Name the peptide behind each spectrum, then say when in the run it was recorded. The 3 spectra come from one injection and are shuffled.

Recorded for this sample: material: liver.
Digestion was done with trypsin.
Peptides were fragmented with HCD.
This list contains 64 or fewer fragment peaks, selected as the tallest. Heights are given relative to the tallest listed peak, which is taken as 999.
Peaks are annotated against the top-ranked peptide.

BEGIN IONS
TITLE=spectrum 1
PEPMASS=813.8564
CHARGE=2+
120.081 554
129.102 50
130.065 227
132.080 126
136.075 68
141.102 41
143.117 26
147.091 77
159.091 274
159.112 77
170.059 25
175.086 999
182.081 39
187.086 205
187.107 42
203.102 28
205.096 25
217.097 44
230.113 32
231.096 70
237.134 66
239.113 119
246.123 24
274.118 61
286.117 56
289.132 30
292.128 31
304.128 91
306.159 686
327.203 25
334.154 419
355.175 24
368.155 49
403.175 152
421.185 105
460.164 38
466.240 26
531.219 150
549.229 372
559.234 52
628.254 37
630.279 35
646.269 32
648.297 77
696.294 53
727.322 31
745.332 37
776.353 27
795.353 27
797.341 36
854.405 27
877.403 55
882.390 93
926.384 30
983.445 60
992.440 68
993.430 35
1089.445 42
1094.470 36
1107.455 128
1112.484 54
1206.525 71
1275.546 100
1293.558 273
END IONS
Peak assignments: 120.081 is immonium F; 136.075 is immonium Y; 159.091 is immonium W; 159.112 is internal SV-CO; 182.081 is y1; 187.107 is internal SV; 203.102 is internal TE-CO; 230.113 is internal TQ; 231.096 is internal TE; 237.134 is internal VH; 239.113 is internal HT; 246.123 is internal WS-CO; 274.118 is internal WS; 306.159 is a2; 334.154 is b2; 368.155 is internal HTE; 403.175 is b3-H2O; 421.185 is b3; 460.164 is internal DDTQ; 466.240 is internal TQVH; 531.219 is y4-H2O; 549.229 is y4; 648.297 is y5; 776.353 is y6; 877.403 is y7; 1089.445 is y9-H2O; 1107.455 is y9; 1206.525 is y10; 1275.546 is y11-H2O; 1293.558 is y11
Candidates:
#1 FWSVDDTQVHTEY: 99%
Recorded at 41.6 min

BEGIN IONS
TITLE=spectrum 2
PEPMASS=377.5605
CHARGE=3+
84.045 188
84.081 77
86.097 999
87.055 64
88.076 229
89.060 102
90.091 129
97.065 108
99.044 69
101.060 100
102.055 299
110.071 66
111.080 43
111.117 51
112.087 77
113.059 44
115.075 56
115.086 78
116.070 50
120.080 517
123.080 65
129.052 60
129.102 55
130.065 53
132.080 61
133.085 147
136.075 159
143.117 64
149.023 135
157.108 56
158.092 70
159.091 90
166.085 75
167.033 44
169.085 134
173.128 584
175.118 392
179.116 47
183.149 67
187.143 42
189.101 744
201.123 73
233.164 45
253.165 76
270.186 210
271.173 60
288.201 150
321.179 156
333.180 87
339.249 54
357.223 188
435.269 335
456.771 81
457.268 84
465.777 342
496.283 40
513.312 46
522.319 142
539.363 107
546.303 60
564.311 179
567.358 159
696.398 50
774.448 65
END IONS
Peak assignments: 84.045 is immonium E-H2O; 86.097 is immonium L/I; 102.055 is immonium E; 112.087 is immonium R-NH3; 120.080 is immonium F; 157.108 is y1-H2O; 158.092 is y1-NH3; 173.128 is a2; 175.118 is y1; 179.116 is b3(2+); 201.123 is b2; 271.173 is y2-NH3; 288.201 is y2; 357.223 is b3; 435.269 is y3; 456.771 is y7-H2O(2+); 457.268 is y7-NH3(2+); 465.777 is y7(2+); 496.283 is internal RPLE; 513.312 is y8-H2O(2+); 522.319 is y8(2+); 539.363 is a5; 546.303 is y4-H2O; 564.311 is y4; 567.358 is b5; 696.398 is b6; 774.448 is y6
Candidates:
#1 SLRPLEFLR: 99%
Recorded at 41.9 min

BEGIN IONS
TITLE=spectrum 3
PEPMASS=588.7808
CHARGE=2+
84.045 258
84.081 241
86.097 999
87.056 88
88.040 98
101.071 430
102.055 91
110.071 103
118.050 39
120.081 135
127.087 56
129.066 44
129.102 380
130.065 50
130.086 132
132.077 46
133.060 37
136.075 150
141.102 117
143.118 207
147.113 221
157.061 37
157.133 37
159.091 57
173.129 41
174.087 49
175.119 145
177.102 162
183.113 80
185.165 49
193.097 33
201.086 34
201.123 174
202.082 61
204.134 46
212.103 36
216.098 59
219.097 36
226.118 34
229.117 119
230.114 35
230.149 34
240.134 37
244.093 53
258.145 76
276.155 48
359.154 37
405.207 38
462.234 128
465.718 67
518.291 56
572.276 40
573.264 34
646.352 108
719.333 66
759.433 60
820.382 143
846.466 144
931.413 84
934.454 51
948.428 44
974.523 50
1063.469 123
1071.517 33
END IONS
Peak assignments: 84.045 is immonium E-H2O; 84.081 is immonium K-NH3; 86.097 is immonium L/I; 88.040 is immonium D; 101.071 is immonium Q; 102.055 is immonium E; 129.102 is y1-H2O; 130.086 is y1-NH3; 147.113 is y1; 159.091 is immonium W; 201.123 is a2; 229.117 is b2; 258.145 is y2-H2O; 276.155 is y2; 359.154 is internal QTE; 462.234 is y3; 465.718 is y7-H2O(2+); 572.276 is y4-H2O; 573.264 is y4-NH3; 719.333 is y5; 820.382 is y6; 931.413 is y7-NH3; 1063.469 is y8
Candidates:
#1 LDQTEQWEK: 99%
Recorded at 27.1 min